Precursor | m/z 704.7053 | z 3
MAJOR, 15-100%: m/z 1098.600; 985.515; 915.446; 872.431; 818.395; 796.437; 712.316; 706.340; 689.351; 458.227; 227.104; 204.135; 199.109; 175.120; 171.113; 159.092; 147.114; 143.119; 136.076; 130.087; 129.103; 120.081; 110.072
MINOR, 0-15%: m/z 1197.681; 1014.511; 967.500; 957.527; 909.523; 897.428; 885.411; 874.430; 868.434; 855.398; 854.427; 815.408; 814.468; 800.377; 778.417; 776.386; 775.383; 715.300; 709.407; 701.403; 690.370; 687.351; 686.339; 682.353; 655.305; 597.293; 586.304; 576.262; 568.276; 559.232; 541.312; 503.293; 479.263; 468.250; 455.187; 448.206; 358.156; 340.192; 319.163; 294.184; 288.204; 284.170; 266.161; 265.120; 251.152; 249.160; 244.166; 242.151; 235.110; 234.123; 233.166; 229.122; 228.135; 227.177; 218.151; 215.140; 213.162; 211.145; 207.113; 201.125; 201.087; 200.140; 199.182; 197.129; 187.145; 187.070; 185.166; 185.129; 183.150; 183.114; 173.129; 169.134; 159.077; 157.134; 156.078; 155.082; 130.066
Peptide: SFTIHTGAGLIVPEIQEDGK, 99%
Formula: C94H150N24O31
Error: +2.0 ppm
Bond coverage: 15 of 19
Observed mass: 2111.094 Da
Ions assigned: 120.08: immonium F | 915.45: y8 | 110.07: immonium H | 129.10: y1-H2O | 985.52: b10 | 143.12: int(GL-CO) | 147.11: y1 | 872.43: b9 | 458.23: y8(2+) | 1098.60: b11 | 227.10: int(PE) | 689.35: y6 | 130.09: y1-NH3 | 171.11: int(GL) | 204.14: y2 | 818.40: y7 | 712.32: int(PEIQED) | 199.11: int(PE-CO) | 199.18: int(LI-CO) | 687.35: b6 | 187.15: int(TI-CO) | 576.26: y5 | 185.17: int(IV-CO) | 159.08: int(TG) | 586.30: b5 | 207.11: a2 | 215.14: int(TI) | 1014.51: y9 | 197.13: int(VP) | 815.41: b8 | 448.21: y4 | 854.43: b9-H2O | 967.50: b10-H2O | 897.43: y8-H2O | 169.13: int(VP-CO) | 319.16: y3 | 597.29: int(PEIQE) | 235.11: b2 | 468.25: int(PEIQ) | 242.15: int(IQ) | 227.18: int(LI) | 213.16: int(IV) | 251.15: int(IH) | 800.38: y7-H2O

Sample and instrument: Proteins were subjected to digestion with trypsin. The data were collected using HCD fragmentation.